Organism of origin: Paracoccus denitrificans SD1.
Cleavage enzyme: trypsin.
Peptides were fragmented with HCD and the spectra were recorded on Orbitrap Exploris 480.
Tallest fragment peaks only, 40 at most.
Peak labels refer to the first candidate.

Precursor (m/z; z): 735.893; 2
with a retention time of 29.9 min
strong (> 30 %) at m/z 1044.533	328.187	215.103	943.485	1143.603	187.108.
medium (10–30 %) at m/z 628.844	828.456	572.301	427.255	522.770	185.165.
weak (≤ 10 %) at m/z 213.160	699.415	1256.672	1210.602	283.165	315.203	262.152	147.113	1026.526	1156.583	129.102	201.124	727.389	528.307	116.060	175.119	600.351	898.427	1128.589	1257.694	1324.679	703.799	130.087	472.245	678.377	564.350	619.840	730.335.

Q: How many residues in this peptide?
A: 13 amino acid residues.

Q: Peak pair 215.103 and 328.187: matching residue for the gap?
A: Gap 113.084: leucine or isoleucine (L/I), residue mass 113.084.

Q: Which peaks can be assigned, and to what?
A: {"147.113": "y1 +K", "315.203": "y3 +PA", "600.351": "y5 +RE", "699.415": "y6 +V", "828.456": "y7 +E", "943.485": "y8 +N(deam)", "472.245": "y8 2+", "1044.533": "y9 +T", "522.770": "y9 2+", "1143.603": "y10 +V", "572.301": "y10 2+", "628.844": "y11 2+ +L", "678.377": "y12 2+ +V", "215.103": "b2 +DV", "328.187": "b3 +L", "427.255": "b4 +V", "528.307": "b5 +T", "1156.583": "b10", "1324.679": "b12 +PA", "129.102": "y1-H2O", "130.087": "y1-NH3", "201.124": "y2-NH3", "1026.526": "y9-H2O", "619.840": "y11-H2O 2+", "187.108": "a2", "1128.589": "a10", "185.165": "VL-CO internal", "213.160": "VL internal"}

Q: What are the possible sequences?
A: {"DVLVTN(deam)EVREPAK": 0.99}